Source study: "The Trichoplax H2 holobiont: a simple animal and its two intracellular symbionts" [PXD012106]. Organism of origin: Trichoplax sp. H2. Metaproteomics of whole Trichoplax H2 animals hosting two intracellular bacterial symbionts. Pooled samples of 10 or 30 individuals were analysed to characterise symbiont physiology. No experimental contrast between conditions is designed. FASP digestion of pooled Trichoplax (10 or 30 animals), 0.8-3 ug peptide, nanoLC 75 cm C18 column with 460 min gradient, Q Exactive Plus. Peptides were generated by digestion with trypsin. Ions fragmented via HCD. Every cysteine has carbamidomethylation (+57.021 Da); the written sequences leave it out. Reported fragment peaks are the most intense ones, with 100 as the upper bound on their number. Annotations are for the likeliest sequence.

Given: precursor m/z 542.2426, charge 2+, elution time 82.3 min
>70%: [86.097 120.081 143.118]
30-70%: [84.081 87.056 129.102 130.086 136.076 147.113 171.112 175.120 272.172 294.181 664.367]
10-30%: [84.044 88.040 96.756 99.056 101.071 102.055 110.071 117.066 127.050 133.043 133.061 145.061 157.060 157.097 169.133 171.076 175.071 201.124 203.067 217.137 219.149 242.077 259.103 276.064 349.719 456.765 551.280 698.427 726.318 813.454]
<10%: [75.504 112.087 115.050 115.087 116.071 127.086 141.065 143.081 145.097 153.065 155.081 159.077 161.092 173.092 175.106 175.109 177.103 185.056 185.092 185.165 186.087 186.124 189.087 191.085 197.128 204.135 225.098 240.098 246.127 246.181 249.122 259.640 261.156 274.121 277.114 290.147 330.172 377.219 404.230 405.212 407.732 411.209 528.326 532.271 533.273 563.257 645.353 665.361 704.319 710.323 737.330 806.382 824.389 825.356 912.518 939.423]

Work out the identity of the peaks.
147.113 y1 +K; 294.181 y2 +F; 551.280 y4 +EQ; 664.367 y5 +I; 824.389 y6 +C; 939.423 y7 +D; 145.061 b2 +GS; 129.102 y1-H2O; 130.086 y1-NH3; 404.230 y3-H2O; 405.212 y3-NH3; 533.273 y4-H2O; 806.382 y6-H2O; 127.050 b2-H2O; 242.077 b3-H2O; 117.066 a2; 84.044 immonium E-H2O; 84.081 immonium K-NH3; 86.097 immonium L/I; 88.040 immonium D; 101.071 immonium Q; 102.055 immonium E; 120.081 immonium F; 133.043 immonium C(cam)

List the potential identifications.
GSDCIEQFK - confident

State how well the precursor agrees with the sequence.
The calculated m/z is 542.2424, so the error is +0.4 ppm.

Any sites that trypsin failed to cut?
It has none.

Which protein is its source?
CHCH domain-containing protein (TRIADDRAFT_34521, B3RIB9, Trichoplax adhaerens), residues 81 to 89.

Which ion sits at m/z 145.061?
m/z 145.061 = b2; the first 2 residues (GS), charge 1+.